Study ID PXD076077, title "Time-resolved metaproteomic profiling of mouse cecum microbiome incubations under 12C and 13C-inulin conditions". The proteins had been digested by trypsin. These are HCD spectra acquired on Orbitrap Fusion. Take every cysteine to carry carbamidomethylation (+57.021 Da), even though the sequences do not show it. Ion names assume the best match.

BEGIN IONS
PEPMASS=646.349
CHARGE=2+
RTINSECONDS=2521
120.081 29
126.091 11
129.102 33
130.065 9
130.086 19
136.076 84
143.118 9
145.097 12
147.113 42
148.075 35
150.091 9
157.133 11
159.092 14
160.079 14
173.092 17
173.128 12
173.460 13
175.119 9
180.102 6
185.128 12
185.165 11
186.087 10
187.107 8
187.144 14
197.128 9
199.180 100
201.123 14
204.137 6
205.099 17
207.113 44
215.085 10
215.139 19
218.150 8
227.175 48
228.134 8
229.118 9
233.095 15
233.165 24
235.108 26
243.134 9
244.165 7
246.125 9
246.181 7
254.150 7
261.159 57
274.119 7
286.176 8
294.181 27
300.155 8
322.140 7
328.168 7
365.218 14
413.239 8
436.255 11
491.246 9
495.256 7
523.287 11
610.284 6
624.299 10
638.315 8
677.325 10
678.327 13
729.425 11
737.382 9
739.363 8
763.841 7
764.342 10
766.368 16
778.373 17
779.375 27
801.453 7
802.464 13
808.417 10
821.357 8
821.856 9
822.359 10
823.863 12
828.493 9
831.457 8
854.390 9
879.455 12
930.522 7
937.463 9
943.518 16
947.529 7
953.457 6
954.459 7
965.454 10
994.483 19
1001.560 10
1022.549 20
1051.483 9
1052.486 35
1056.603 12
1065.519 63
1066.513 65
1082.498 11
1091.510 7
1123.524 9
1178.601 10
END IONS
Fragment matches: none made
Candidates: not identified
Measured neutral mass: 1290.683 Da